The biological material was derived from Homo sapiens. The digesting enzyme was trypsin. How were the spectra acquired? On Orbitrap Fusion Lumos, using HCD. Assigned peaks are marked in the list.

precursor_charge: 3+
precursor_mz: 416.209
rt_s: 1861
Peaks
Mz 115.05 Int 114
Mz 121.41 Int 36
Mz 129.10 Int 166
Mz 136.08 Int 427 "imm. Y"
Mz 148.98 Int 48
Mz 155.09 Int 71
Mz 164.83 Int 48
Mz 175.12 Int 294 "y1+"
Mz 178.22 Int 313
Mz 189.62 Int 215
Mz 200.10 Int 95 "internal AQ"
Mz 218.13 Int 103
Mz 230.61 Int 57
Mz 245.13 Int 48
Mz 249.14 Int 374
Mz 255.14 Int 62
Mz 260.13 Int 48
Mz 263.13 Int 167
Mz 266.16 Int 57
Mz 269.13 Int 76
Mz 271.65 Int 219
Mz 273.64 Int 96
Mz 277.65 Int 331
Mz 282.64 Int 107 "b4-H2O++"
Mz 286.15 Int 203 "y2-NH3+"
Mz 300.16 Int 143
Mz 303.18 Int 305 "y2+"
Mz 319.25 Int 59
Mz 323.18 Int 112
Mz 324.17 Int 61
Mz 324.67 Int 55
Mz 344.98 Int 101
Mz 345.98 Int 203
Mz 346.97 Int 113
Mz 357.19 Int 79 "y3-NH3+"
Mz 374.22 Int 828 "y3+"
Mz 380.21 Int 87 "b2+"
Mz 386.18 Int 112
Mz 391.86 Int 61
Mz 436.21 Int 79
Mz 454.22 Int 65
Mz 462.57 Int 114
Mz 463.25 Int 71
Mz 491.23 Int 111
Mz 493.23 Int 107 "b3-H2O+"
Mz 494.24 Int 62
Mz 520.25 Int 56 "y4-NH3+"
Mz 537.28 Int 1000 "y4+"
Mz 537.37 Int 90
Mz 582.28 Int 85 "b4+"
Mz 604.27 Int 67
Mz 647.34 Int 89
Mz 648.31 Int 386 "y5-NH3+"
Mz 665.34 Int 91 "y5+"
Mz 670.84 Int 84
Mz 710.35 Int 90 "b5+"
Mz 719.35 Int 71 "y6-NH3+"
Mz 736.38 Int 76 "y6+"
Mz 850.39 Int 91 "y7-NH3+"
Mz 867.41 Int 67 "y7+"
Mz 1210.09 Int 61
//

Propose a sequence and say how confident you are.
HK(+114.04)MAQYAQR
Certainty: 0.99

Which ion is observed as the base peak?
m/z 537.28 is due to y4+, that is, the last 4 residues (YAQR), charge 1+.